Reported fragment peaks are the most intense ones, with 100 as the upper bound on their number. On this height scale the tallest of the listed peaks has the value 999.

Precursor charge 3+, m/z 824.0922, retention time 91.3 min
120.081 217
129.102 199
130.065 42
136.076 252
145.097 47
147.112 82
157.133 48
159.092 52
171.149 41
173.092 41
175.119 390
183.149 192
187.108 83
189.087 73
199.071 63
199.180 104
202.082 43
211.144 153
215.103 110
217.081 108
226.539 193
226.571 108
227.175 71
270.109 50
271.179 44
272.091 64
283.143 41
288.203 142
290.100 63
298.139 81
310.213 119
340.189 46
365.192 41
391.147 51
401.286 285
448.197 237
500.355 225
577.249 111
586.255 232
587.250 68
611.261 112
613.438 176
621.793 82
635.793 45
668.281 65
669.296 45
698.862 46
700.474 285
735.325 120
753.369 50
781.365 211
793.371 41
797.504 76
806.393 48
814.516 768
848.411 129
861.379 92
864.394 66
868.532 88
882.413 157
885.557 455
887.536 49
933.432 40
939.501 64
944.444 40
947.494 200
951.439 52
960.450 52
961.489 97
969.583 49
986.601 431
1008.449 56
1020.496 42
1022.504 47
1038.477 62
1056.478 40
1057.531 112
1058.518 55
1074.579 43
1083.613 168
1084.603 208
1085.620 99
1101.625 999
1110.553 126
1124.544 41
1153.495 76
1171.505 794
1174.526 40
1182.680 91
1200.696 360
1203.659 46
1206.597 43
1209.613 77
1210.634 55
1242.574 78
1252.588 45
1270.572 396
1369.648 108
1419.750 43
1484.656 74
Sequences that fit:
1) YFHYGLTSSDVVDTANSLVLIR (99%)
Modifications: none | Mass error: +0.3 ppm | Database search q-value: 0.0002 | From protein: Adenylosuccinate lyase (Ferpe_1988, H9UEU3) | Observed mass: 2469.255 Da
Marked peaks: imm. F = 120.081; imm. Y = 136.076; internal TA-CO = 145.097; internal TA = 173.092; y1 = 175.119; internal DV-CO = 187.108; internal TS = 189.087; internal DT-H2O = 199.071; internal LI-CO = 199.180; internal NS = 202.082; internal DV = 215.103; internal DT = 217.081; internal LI = 227.175; y2-NH3 = 271.179; a2 = 283.143; y2 = 288.203; internal SSD = 290.100; internal TSSD = 391.147; y3 = 401.286; b3 = 448.197; y4 = 500.355; b10-H2O 2+ = 577.249; b10 2+ = 586.255; b4 = 611.261; y5 = 613.438; b11 2+ = 635.793; b5 = 668.281; y6 = 700.474; a6 = 753.369; b6 = 781.365; b14 2+ = 793.371; y7 = 814.516; b7-H2O = 864.394; y8-NH3 = 868.532; b7 = 882.413; y8 = 885.557; b8-H2O = 951.439; y9-NH3 = 969.583; y9 = 986.601; b9-H2O = 1038.477; b9 = 1056.478; y10-H2O = 1083.613; y10-NH3 = 1084.603; y10 = 1101.625; b10-H2O = 1153.495; b10 = 1171.505; y11-H2O = 1182.680; y11 = 1200.696; a11 = 1242.574; b11 = 1270.572; b12 = 1369.648; b13 = 1484.656

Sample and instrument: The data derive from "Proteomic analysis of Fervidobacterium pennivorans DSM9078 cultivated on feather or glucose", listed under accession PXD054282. Species: Fervidobacterium pennivorans DSM 9078. The proteins had been digested by trypsin. MS/MS acquired on Orbitrap Exploris 480.